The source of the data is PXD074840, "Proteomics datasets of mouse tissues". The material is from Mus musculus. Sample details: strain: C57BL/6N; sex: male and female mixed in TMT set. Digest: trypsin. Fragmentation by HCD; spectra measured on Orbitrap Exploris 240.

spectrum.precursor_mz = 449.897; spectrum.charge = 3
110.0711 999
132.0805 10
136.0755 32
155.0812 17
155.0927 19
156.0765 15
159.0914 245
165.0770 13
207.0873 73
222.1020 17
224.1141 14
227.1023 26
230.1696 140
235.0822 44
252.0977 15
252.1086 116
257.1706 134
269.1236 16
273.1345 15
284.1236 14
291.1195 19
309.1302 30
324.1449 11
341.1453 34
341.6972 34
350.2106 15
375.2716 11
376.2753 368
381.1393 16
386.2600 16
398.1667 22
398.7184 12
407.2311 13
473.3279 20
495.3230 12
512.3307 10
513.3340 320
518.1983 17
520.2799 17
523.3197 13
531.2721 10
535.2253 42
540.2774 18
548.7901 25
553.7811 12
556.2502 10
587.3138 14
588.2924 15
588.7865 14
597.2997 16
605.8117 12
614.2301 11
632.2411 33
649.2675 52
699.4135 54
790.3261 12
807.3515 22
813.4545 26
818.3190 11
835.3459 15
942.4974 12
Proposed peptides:
#1 HNGPENWHK[+229.1629], very strong
Matched intensity: 89%
Cleavages seen: 8 of 8
Precursor neutral mass: 1346.669 Da
Order not shown by the fragments: none
Peaks accounted for: 110.07 -> Imm-H, 155.08 -> internal-GP, 159.09 -> Imm-W, 224.11 -> a2, 227.10 -> internal-PE, 230.17 -> tag ion, 235.08 -> b2-NH3, 252.11 -> b2, 257.17 -> y2++, 269.12 -> internal-NGP, 284.12 -> internal-GPE, 291.12 -> b3-H2O, 309.13 -> b3, 324.14 -> internal-WH, 341.15 -> internal-PEN, 341.70 -> y3-NH3++, 350.21 -> y3++, 376.28 -> y1, 398.17 -> internal-NGPE, 398.72 -> y4-NH3++, 407.23 -> y4++, 495.32 -> y2-H2O, 513.33 -> y2, 518.20 -> b5-NH3, 520.28 -> y6++, 535.23 -> b5, 540.28 -> y7-NH3++, 548.79 -> y7++, 597.30 -> y8-NH3++, 605.81 -> y8++, 632.24 -> b6-NH3, 649.27 -> b6, 699.41 -> y3, 807.35 -> a7, 813.45 -> y4, 818.32 -> b7-NH3, 835.35 -> b7, 942.50 -> y5